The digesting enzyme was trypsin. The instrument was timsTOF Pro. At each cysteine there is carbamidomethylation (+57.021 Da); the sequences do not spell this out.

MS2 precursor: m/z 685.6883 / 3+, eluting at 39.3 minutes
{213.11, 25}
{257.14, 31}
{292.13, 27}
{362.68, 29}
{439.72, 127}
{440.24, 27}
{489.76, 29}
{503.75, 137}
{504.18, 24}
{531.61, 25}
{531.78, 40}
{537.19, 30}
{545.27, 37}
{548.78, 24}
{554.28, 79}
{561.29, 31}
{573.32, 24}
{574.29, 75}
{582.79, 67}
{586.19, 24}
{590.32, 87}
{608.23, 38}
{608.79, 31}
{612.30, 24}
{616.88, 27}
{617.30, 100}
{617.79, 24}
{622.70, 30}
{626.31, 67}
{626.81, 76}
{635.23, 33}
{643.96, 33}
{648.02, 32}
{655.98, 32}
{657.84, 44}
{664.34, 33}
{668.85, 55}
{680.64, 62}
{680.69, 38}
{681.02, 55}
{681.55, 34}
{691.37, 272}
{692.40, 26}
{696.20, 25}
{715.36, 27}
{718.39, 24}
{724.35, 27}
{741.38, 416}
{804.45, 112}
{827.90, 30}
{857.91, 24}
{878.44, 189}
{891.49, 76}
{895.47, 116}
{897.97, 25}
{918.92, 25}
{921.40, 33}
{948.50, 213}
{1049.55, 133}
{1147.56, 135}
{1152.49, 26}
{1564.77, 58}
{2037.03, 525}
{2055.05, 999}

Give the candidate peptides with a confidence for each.
DRLQLDHQTGSLTITNSR - secure

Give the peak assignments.
p 2055.05 | b6 741.38 | y6 691.37 | y9 948.50 | b7 878.44 | b8^2 503.75 | y10 1049.55 | b7^2 439.72 | y7 804.45 | b11-H2O^2 617.30 | y5 590.32 | b9^2 554.28 | y8 891.49 | b11^2 M+1 626.81 | b11^2 626.31 | b10^2 582.79 | y12^2 657.84 | b9-H2O^2 545.27 | b4^2 257.14 | b6-NH3^2 362.68 | y13^2 715.36 | b6-NH3 724.35 | b11-NH3^2 617.79

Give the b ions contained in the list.
b4, b6, b7, b8, b9, b10 and b11.

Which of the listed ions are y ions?
y5, y6, y7, y8, y9, y10, y12 and y13.

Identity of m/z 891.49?
You are looking at y8 at m/z 891.49, which corresponds to the last 8 residues (SLTITNSR), charge 1+.